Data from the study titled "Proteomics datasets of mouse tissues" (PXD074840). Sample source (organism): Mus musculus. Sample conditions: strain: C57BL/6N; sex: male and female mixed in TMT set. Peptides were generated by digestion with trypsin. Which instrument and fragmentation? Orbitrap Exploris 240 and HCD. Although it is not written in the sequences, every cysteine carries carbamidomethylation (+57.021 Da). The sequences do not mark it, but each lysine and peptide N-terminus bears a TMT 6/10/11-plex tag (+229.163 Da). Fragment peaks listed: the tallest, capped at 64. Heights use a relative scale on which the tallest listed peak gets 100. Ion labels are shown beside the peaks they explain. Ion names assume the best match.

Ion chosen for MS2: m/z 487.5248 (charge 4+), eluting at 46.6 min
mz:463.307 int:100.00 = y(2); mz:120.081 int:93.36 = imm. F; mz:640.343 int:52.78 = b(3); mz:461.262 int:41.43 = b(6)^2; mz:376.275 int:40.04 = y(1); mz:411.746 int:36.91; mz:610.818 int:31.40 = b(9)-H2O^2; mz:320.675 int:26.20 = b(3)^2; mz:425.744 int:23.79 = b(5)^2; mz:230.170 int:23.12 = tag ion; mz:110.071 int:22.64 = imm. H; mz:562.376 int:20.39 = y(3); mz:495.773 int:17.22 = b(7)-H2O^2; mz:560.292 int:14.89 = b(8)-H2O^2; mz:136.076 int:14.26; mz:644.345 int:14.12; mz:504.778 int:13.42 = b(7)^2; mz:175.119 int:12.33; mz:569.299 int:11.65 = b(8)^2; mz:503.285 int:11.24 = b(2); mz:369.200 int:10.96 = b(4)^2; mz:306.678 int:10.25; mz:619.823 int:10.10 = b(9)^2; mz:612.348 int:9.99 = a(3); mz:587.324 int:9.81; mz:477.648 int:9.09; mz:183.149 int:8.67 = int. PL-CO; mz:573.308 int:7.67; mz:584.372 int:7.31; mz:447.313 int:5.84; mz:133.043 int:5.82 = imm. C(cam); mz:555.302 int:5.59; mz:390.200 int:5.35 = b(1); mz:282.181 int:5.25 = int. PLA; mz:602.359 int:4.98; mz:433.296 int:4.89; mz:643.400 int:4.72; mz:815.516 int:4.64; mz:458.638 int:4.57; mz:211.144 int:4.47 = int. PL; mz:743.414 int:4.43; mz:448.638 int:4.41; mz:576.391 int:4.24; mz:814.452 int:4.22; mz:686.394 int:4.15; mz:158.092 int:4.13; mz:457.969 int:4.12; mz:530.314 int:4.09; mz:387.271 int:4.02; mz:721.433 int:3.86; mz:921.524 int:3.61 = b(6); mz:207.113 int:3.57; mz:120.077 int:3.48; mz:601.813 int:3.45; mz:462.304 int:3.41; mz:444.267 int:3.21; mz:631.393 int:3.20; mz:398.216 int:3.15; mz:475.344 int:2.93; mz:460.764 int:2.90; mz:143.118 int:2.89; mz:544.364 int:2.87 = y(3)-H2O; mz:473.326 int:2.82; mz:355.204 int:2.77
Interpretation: CLHPLASETFVSK
Reliability: confident, 99%
Molecular formula: C82[13C]8H145N19[15N]2O24S
Calculated mass: 1946.0701 Da
Backbone bonds with an ion: 12 of 12
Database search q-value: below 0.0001
Protein: Four and a half LIM domains protein 1 (Fhl1, P97447)
Taxon: Mus musculus